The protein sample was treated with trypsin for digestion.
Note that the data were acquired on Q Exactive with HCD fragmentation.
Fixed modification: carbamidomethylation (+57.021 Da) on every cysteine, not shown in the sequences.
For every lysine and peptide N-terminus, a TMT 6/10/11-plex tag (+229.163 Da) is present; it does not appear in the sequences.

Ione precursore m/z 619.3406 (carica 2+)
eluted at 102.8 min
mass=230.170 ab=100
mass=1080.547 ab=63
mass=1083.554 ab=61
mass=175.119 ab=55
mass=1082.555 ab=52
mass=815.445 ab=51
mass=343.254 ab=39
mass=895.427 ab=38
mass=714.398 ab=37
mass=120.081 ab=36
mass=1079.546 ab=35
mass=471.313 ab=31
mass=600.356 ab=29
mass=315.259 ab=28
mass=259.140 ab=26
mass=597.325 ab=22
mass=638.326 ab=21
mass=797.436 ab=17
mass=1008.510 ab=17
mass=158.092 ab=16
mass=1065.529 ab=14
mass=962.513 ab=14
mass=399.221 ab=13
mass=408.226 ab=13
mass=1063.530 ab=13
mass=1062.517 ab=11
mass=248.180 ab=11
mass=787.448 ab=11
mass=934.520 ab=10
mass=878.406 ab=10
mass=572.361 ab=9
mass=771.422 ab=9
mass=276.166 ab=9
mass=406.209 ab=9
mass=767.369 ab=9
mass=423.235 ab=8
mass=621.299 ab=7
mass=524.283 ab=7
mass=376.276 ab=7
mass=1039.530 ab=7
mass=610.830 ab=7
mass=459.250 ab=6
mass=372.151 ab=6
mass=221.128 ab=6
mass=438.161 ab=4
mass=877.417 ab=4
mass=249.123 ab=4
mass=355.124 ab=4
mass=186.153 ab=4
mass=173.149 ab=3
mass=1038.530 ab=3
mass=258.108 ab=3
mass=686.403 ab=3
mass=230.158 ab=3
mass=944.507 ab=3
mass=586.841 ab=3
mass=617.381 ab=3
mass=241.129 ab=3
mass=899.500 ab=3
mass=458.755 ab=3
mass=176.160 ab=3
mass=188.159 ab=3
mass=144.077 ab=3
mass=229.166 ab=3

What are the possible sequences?
IQQ[+0.9840]NTFTR, probability 0.99

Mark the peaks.
immonium F = 120.08 | y1-NH3+ = 158.09 | y1+ = 175.12 | internal TF-CO = 221.13 | cleaved tag = 230.17 | internal TF = 249.12 | internal QQ[+0.9840] = 258.11 | y2-NH3+ = 259.14 | y2+ = 276.17 | a1+ = 315.26 | b1+ = 343.25 | internal QQ[+0.9840]N = 372.15 | y3-NH3+ = 406.21 | y3+ = 423.24 | b2+ = 471.31 | y4+ = 524.28 | a3+ = 572.36 | b3+ = 600.36 | prec-NH3++ = 610.83 | y5-NH3+ = 621.30 | y5+ = 638.33 | a4+ = 686.40 | b4+ = 714.40 | y6+ = 767.37 | a5+ = 787.45 | b5-H2O+ = 797.44 | b5+ = 815.45 | y7-H2O+ = 877.42 | y7-NH3+ = 878.41 | y7+ = 895.43 | a6+ = 934.52 | b6-H2O+ = 944.51 | b6+ = 962.51

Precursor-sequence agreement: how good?
theoretical_mz=619.3405; error=+0.1 ppm.

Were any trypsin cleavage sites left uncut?
None were missed.